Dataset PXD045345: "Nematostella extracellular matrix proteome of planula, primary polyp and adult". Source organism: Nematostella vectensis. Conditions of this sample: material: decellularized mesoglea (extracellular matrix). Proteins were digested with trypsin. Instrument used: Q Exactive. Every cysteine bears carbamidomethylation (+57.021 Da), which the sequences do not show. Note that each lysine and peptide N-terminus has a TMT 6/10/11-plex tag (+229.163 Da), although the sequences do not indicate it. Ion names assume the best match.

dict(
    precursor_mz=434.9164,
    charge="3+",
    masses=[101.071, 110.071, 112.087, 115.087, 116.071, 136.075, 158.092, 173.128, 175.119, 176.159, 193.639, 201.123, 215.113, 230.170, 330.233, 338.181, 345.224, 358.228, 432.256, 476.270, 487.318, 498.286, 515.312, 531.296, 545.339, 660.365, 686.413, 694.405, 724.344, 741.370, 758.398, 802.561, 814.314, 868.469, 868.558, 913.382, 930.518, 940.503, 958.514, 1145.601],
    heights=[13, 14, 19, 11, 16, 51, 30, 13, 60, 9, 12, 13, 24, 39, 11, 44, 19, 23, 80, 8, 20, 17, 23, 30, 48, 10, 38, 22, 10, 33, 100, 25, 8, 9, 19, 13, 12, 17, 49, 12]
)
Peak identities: 175.119 -> y1 +R | 345.224 -> y3 +IG | 432.256 -> y4 +S | 545.339 -> y5 +I | 660.365 -> y6 +D | 193.639 -> b1++ +R | 515.312 -> b2 +E | 758.398 -> b4 +QD | 958.514 -> b6 +IS | 158.092 -> y1-NH3 | 215.113 -> y2-NH3 | 498.286 -> b2-NH3 | 741.370 -> b4-NH3 | 940.503 -> b6-H2O | 487.318 -> a2 | 930.518 -> a6 | 173.128 -> int IS-CO | 201.123 -> int IS | 101.071 -> immonium Q | 112.087 -> immonium R-NH3 | 230.170 -> whole tag
Rank 1: REQDISIGR [confident, 99%]
PTMs: only the fixed ones | Formula: C51[13C]4H96N17[15N]O18 | Intensity explained: 64% | Bond coverage: 7 of 8 | From protein: Metalloendopeptidase (NEMVEDRAFT_v1g7293, A7T4M8) | Protein's organism: Nematostella vectensis